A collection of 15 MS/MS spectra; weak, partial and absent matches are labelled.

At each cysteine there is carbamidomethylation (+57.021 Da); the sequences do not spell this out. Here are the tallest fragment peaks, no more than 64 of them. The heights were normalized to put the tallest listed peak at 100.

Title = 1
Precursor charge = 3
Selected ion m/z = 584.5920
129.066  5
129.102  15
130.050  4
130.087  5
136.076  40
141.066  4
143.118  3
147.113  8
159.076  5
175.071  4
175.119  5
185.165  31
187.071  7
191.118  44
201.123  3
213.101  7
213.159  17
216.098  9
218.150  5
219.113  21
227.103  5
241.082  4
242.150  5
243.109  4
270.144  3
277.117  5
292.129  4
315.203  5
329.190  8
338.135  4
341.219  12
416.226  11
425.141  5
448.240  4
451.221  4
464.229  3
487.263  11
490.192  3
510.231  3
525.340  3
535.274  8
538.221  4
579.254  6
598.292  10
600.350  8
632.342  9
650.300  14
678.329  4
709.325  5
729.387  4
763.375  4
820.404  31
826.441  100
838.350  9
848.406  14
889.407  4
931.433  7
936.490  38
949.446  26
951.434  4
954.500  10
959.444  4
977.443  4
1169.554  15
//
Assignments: y2 +HG 213.10; y6 598.29; y8 +YQ 889.41; y4-NH3^2+ 219.11; y7-NH3 709.33; b2-H2O 241.08; imm(Y) 136.08
Sequence: EEGGYQQAYQSGQLHG, about even, 60%

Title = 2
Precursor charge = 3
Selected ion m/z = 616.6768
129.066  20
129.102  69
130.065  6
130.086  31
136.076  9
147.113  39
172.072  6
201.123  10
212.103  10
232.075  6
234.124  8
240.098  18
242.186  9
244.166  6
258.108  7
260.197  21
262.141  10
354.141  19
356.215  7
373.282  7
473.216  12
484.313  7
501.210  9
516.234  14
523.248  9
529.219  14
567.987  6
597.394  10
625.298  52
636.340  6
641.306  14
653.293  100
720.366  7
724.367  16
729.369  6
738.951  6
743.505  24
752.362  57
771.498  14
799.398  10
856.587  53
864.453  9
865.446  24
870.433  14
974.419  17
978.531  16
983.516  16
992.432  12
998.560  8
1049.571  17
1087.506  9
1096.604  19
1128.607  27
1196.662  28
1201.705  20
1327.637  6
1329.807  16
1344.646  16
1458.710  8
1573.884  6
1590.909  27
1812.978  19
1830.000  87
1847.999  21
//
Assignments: y1 +K 147.11; y2 +L 260.20; y3 +I 373.28; y6 +KEI 743.51; y7 +L 856.59; y10 +TED 1201.71; y11 +K 1329.81; y13 +NF 1590.91; b2 +EQ 258.11; b8 992.43; y1-H2O 129.10; y1-NH3 130.09; y2-H2O 242.19; y5-H2O 597.39; y13-NH3 1573.88; b2-H2O 240.10; b3-H2O 354.14; b4-H2O 501.21; b8-H2O 974.42; b9-H2O 1087.51; b11-H2O 1344.65; b12-NH3 1458.71; b12-H2O^2+ 729.37; int LKEI 484.31
Sequence: EQNFKTEDLKEIILK, almost certain, 99%

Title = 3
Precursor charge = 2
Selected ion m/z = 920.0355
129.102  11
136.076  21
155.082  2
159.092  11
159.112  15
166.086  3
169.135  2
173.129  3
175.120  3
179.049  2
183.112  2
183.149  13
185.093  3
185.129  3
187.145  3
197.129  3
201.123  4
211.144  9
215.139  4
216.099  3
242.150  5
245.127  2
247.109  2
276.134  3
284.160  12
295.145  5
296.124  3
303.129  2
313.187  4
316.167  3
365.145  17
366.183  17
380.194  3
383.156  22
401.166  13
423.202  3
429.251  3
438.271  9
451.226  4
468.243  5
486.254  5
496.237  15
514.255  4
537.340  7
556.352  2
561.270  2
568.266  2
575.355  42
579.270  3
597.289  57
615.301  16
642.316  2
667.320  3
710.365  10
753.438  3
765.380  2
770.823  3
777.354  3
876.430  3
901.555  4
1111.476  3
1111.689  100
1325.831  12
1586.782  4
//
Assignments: y5 575.36; y8 +VQV 901.56; y10 +PI 1111.69; y10^2+ 556.35; y12 +TL 1325.83; b4 401.17; b5 +I 514.26; b6 +T 615.30; y1-H2O 129.10; b3-H2O 296.12; b4-H2O 383.16; b5-H2O 496.24; b6-H2O 597.29; b7-H2O 710.37; a2 185.09; int VP-CO 169.14; int SI-CO 173.13; int SI-H2O 183.11; int LP-CO 183.15; int AI 185.13; int IT-CO 187.15; int VP 197.13; int SI 201.12; int LP 211.14; int IT 215.14; int PFA 316.17; int PFAI 429.25; int PIVQ 438.27; int PIVQV 537.34
Sequence: (pyro)-QTTSITLPIVQVPFAIK, highly likely, 90%

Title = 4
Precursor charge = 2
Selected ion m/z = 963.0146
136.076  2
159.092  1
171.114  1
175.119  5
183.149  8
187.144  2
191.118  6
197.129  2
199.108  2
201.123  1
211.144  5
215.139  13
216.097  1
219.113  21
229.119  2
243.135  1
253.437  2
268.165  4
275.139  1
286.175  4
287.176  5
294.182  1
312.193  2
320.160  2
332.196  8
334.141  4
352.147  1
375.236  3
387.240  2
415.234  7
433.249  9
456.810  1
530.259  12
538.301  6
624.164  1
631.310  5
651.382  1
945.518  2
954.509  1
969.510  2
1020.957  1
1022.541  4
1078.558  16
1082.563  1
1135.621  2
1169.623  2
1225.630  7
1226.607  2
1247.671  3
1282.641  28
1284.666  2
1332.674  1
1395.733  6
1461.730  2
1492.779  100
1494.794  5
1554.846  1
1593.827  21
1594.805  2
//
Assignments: nothing assigned
Sequence: no peptide assigned

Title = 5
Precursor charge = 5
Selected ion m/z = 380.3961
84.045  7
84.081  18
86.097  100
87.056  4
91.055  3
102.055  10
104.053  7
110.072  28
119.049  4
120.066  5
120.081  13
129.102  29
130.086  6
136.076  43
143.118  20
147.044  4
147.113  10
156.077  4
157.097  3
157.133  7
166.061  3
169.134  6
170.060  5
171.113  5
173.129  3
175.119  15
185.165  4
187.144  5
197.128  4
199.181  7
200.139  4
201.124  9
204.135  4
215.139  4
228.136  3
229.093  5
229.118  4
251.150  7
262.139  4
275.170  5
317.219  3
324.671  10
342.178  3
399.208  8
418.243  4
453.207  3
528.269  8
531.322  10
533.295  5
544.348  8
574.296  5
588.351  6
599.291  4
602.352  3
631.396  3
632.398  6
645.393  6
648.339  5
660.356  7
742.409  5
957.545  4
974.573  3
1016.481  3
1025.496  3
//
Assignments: y1 +R 175.12; y3 +SH 399.21; y5 +AE 599.29; y9 1025.50; b2 +AV 171.11; a2 143.12; int LHSD 453.21; imm(E-H2O) 84.05; imm(L/I) 86.10; imm(E) 102.06; imm(H) 110.07
Sequence: AVLHSDIHPSEIAESHR, about even, 55%

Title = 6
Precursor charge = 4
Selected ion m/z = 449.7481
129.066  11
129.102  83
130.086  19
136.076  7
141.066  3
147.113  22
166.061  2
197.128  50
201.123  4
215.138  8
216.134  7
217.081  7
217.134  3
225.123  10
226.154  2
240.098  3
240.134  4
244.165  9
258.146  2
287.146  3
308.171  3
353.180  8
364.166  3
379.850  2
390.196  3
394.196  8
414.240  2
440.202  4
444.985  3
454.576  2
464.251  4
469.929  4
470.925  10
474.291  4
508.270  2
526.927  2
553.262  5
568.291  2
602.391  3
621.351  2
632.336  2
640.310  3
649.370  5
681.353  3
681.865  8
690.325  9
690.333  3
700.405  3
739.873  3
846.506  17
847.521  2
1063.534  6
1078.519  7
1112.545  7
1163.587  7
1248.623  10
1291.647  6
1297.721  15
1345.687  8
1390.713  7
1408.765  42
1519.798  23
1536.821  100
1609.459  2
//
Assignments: y1 +K 147.11; y4 +EVV 474.29; y5 +K 602.39; y7 +PF 846.51; y10^3+ +HEK 414.24; y11 +G 1297.72; y11^2+ 649.37; y1-H2O 129.10; y1-NH3 130.09; y12-NH3 1408.77; y13-NH3 1536.82; b2-H2O 225.12; b3-H2O 353.18; a2 215.14; int KP 226.15; int EK-H2O 240.13; int EK 258.15; int PFKEVV 700.41
Sequence: ELQQGHEKPFKEVVK, highly likely, 90%

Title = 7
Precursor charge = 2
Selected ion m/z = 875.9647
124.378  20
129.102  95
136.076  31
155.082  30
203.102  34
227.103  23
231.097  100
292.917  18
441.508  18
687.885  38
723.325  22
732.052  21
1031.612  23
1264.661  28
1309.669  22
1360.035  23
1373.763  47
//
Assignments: y8 1031.61; y12 1373.76; b2 +TE 231.10; a2 203.10
Sequence: TEFPGSTTLVLMWLR, about even, 60%

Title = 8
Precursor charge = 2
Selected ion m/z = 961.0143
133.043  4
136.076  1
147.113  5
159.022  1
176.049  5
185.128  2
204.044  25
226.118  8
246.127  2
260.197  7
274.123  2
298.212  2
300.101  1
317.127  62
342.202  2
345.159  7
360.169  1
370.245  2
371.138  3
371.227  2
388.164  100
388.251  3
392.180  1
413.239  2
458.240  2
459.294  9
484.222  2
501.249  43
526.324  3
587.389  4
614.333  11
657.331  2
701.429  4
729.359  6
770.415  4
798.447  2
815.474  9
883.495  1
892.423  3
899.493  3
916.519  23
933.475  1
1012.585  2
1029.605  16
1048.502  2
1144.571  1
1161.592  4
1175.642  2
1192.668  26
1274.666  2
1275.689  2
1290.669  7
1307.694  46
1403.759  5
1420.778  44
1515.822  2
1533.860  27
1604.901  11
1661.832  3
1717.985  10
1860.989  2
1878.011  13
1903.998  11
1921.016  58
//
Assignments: nothing assigned
Sequence: none found

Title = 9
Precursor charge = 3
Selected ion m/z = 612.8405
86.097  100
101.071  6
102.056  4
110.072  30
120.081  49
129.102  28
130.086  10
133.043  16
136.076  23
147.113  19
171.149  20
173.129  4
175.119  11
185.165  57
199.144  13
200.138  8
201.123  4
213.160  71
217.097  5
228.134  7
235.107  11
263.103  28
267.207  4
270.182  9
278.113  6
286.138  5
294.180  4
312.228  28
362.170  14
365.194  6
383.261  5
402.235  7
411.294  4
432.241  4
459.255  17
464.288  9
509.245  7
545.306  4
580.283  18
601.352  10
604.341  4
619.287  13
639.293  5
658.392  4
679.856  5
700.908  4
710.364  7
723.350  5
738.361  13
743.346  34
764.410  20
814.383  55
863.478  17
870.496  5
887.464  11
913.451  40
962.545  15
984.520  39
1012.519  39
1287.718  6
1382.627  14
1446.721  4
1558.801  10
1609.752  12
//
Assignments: nothing assigned
Sequence: unidentified

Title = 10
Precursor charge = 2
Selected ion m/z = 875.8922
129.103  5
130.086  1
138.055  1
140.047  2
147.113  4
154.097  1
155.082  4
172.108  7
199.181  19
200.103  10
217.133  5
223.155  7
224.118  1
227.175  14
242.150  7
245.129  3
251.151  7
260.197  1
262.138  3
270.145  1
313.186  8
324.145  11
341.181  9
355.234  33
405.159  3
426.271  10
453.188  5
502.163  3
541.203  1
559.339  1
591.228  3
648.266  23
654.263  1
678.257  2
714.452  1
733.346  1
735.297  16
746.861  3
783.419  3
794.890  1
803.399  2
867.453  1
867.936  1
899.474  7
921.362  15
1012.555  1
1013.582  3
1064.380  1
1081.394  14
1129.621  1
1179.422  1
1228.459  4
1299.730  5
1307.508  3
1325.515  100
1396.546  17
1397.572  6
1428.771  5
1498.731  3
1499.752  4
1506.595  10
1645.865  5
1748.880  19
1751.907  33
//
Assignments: nothing assigned
Sequence: unidentified

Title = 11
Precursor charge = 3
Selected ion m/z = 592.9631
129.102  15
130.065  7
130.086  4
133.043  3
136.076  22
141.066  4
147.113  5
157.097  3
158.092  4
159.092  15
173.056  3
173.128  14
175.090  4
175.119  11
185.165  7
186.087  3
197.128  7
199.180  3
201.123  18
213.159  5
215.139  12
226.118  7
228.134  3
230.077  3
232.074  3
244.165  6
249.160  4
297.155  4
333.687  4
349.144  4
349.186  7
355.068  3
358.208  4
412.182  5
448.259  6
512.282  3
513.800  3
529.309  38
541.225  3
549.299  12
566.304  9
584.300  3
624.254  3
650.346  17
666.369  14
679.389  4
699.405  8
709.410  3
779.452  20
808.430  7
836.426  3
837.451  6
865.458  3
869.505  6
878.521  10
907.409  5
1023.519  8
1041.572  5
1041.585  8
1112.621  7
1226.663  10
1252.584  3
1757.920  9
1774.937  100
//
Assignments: y1 +K 147.11; y2 +P 244.17; y4 +FG 448.26; y5 +T 549.30; y6 +T 650.35; b6 679.39; b7 +E 808.43; b8 +G 865.46; y1-H2O 129.10; y1-NH3 130.09; a8 837.45
Sequence: VHILDTEGFDTTFGPK, highly likely, 85%

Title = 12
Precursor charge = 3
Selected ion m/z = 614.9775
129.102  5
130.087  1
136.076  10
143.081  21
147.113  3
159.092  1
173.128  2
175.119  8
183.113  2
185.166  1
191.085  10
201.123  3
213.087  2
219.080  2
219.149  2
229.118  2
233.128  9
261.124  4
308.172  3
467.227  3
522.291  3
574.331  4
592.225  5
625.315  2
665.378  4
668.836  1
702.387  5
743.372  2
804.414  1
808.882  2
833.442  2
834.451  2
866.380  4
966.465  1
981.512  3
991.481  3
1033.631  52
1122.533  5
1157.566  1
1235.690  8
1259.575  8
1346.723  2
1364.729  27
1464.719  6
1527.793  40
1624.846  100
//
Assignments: y1 +R 175.12; y5 665.38; y8 +IRV 1033.63; y10 +SD 1235.69; y11 +E 1364.73; y12 +Y 1527.79; y13 +P 1624.85; b2 +SM 219.08; y11-H2O 1346.72; y13-NH3^2+ 804.41; a2 191.09; int DI-CO 201.12; int DI 229.12; int PY-CO 233.13; int PY 261.12; int PYESD 592.23; imm(Y) 136.08
Sequence: SMPYESDIRVPFFVR, highly likely, 85%

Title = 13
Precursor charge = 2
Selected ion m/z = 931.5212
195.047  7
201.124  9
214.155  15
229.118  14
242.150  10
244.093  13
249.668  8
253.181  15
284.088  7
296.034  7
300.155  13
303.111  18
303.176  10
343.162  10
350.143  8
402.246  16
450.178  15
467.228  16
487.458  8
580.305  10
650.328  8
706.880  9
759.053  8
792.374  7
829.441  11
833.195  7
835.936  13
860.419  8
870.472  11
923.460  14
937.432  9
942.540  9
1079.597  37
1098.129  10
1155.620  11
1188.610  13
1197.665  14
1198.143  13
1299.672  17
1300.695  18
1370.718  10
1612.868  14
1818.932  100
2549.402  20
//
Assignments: nothing assigned
Sequence: not identified

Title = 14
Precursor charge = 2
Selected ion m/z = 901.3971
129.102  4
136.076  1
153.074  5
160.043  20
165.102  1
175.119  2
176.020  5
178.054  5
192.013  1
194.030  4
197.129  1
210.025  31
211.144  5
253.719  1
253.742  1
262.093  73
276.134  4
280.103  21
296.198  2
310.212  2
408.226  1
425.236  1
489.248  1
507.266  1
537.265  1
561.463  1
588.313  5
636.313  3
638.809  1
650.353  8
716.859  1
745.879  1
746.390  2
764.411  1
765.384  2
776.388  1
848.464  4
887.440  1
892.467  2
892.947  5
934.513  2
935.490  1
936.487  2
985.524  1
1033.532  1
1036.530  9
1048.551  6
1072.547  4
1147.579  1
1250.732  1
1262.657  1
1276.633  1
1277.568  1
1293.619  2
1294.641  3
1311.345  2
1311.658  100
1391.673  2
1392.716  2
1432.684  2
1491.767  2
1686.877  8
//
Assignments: nothing assigned
Sequence: no confident match

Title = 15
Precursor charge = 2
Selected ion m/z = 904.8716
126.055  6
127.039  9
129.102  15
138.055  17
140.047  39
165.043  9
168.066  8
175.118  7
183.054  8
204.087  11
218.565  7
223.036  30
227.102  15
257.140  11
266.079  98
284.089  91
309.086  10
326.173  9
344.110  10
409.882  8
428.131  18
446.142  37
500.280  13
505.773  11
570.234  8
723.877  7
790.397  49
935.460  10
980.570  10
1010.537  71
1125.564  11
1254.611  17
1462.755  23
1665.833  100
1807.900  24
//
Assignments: nothing assigned
Sequence: unassigned

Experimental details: The sample originates from Nematostella vectensis. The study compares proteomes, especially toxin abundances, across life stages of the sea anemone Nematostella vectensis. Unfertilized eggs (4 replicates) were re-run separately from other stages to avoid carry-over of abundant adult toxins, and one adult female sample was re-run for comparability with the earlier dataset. Digest: trypsin. Recorded on Q Exactive. Fragments with a clear isotope pattern were recalculated as singly charged ions.